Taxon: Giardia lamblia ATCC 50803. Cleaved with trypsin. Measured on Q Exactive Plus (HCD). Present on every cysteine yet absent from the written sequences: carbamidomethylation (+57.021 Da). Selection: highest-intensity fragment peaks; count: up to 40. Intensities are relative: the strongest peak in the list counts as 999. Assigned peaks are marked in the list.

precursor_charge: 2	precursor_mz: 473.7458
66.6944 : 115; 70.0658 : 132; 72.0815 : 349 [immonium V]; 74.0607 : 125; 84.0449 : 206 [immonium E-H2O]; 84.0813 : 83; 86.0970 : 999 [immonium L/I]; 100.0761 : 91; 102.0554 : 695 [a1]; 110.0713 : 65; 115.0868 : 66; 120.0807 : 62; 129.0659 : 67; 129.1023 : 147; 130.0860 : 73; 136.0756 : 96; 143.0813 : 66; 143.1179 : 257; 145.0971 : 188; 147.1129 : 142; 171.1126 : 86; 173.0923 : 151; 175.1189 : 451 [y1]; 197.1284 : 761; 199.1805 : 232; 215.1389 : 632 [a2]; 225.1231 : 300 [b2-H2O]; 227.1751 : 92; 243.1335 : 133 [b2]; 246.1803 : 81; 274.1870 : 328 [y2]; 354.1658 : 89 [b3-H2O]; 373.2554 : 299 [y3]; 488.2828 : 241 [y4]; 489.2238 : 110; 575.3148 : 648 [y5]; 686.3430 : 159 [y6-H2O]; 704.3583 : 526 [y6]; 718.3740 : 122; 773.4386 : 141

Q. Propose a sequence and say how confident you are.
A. ELESDVVR
Match confidence: almost certain, 99%

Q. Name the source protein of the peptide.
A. Coiled-coil protein (GL50803_009515, A8BNH0, Giardia intestinalis), residues 700 to 707.

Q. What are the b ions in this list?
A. b2.

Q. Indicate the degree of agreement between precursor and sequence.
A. Calculated m/z: 473.7456; error: +0.3 ppm.

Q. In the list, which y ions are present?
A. y1, y2, y3, y4, y5 and y6.